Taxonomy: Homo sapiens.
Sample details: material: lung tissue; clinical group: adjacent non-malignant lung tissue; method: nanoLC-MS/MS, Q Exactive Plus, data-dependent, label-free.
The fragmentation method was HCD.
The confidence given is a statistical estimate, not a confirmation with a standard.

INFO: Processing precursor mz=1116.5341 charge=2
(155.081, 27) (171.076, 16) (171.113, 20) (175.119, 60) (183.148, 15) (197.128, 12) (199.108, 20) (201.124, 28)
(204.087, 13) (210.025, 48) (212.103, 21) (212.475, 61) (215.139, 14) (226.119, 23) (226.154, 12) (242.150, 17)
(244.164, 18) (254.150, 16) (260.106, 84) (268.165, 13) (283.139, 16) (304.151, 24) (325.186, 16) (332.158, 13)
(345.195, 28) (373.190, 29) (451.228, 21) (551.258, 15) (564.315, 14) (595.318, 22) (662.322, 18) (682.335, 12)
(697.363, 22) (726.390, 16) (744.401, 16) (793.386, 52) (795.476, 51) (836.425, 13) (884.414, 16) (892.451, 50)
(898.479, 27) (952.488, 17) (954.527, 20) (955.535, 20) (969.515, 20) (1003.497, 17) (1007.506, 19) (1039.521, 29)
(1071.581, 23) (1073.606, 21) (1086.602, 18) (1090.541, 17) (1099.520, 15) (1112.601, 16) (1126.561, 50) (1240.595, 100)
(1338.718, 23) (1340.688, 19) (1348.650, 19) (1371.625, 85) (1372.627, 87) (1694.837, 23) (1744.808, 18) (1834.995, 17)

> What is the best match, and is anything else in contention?
GISSKAM(+15.99)GIMNSFVNDIFER
Assignment confidence: fairly high

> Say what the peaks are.
* 171.113 = b2
* 175.119 = y1
* 451.228 = y3
* 564.315 = y4
* 662.322 = y5-17
* 793.386 = y6
* 892.451 = y7
* 1039.521 = y8
* 1126.561 = y9
* 1240.595 = y10
* 1371.625 = y11
* 1372.627 = y11 13C

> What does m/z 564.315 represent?
The peak at m/z 564.315 is assigned to y4, which represents the last 4 residues (IFER), charge 1+.

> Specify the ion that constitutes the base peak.
The signal at m/z 1240.595 is annotated y10: the last 10 residues (NSFVNDIFER), charge 1+.